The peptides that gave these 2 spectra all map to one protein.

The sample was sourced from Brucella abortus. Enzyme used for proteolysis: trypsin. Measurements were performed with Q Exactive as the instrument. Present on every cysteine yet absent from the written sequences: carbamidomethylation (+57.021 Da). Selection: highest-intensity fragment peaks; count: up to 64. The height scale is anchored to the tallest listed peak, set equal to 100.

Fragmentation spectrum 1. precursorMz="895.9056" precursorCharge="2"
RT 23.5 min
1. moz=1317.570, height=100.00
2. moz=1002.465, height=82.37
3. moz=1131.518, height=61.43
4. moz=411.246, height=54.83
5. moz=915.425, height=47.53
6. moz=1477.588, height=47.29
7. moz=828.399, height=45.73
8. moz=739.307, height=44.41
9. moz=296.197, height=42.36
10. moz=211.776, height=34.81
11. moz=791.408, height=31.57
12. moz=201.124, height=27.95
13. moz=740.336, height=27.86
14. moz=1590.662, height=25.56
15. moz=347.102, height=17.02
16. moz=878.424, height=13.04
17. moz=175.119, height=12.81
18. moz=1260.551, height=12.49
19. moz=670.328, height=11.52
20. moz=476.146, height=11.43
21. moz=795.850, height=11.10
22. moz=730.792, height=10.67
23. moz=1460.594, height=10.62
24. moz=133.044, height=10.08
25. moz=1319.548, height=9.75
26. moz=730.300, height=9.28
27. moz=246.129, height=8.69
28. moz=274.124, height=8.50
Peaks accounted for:
133.044 → imm C(cam)
175.119 → y1
201.124 → b2
246.129 → int IC-CO
274.124 → int IC
296.197 → b3-H2O
347.102 → int CGE
411.246 → y3
476.146 → int CGEE
670.328 → y6
730.300 → y14-H2O^2
730.792 → y14-NH3^2
739.307 → y14^2
795.850 → y15^2
828.399 → y8
915.425 → y9
1002.465 → y10
1131.518 → y11
1260.551 → y12
1317.570 → y13
1460.594 → y14-NH3
1477.588 → y14
1590.662 → y15
Shortlist:
1. VTICGEESSGTGSDHVR [very high]

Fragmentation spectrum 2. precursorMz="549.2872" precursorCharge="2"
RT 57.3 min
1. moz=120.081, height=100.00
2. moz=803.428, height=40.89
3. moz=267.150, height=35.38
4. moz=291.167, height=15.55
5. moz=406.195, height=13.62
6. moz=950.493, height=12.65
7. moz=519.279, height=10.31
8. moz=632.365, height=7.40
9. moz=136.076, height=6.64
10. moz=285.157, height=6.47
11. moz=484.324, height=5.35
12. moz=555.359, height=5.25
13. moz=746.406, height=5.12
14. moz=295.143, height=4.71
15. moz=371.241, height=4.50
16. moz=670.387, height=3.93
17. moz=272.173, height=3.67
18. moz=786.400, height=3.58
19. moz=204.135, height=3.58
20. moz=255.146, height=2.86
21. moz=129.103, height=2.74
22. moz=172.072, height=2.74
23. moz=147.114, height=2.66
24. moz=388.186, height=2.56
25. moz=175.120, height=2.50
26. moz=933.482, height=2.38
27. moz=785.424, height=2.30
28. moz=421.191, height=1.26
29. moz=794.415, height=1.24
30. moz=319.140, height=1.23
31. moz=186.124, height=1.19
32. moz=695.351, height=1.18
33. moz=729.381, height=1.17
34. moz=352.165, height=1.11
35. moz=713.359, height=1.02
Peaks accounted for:
120.081 → imm F
129.103 → y1-H2O
147.114 → y1
172.072 → int GN
186.124 → y2-H2O
204.135 → y2
267.150 → a2
285.157 → int GNL
291.167 → y3
295.143 → b2
319.140 → int FGN
352.165 → b3
388.186 → y4-H2O
406.195 → y4
519.279 → y5
632.365 → y6
729.381 → y7-NH3
746.406 → y7
785.424 → y8-H2O
786.400 → y8-NH3
803.428 → y8
950.493 → y9
Shortlist:
1. FFGNLLDSGK [very high]

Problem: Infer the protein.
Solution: phosphoglucomutase (alpha-D-glucose-1,6-bisphosphate-dependent) (pgm, Q57FV8).

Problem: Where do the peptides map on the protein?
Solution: FFGNLLDSGK (348-357), VTICGEESSGTGSDHVR (358-374).

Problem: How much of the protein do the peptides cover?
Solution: 27/543 residues (5%).